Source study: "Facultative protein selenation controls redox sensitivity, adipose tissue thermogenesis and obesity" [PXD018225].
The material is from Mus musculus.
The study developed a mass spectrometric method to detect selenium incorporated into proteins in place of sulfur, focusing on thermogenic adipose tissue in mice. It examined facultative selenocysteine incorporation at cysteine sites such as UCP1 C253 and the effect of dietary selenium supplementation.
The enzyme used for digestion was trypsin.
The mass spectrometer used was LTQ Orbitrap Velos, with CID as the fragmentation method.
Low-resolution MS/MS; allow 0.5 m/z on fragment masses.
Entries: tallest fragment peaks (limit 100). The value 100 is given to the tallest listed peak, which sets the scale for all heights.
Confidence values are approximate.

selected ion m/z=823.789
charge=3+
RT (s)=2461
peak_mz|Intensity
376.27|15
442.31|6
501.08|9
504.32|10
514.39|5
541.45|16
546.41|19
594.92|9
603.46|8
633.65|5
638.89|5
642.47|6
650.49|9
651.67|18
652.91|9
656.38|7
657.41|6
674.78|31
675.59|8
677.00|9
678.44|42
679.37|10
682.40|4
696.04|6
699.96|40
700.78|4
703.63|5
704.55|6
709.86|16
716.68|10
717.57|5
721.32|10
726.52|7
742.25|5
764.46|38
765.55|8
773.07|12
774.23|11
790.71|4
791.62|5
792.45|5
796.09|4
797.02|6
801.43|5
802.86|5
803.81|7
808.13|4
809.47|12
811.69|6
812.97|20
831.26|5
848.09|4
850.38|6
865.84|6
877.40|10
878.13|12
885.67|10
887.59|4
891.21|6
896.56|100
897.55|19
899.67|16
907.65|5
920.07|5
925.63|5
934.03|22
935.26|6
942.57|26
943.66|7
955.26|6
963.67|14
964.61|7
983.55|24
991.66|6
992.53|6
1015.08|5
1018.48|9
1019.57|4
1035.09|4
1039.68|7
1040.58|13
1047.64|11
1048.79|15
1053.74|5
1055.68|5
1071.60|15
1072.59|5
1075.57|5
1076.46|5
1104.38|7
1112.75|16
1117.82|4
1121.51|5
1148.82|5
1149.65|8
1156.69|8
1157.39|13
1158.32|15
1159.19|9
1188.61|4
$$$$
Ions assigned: 376.27 [y1 +K[TMT6plex]], 504.32 [y2 +Q], 603.46 [y3 +V], 942.57 [y6 +PEL], 1071.60 [y7 +E], 896.56 [y14++], 677.00 [y16+++ +VH], 442.31 [b2 +[TMT6plex]-VL], 541.45 [b3 +V], 678.44 [b4 +H], 501.08 [b7++ +PPQ], 699.96 [b11++], 764.46 [b12++ +E], 812.97 [b13++ +P], 877.40 [b14++ +E], 934.03 [b15++ +L], 1047.64 [b17++ +VQ], 650.49 [a4], 983.55 [b16++ or b7-NH3], 679.37 [b4 M+1], 943.66 [y6 M+1], 1072.59 [y7 M+1]
Likeliest peptide: [TMT6plex]-VLVHPPQD[Dehydrated]GEDEPELVQK[TMT6plex]
Estimated confidence: outside chance
Runners-up: [TMT6plex]-VLVHPPQDGED[Dehydrated]EPELVQK[TMT6plex] [outside chance]; [TMT6plex]-VLVHPPQDGE[Dehydrated]DEPELVQK[TMT6plex] [outside chance]
The site of the modification is ambiguous.
Source protein: ATP-dependent Clp protease proteolytic subunit, mitochondrial (Clpp, O88696); Location: 240-257; Taxon: Mus musculus; Measured neutral mass: 2468.345 Da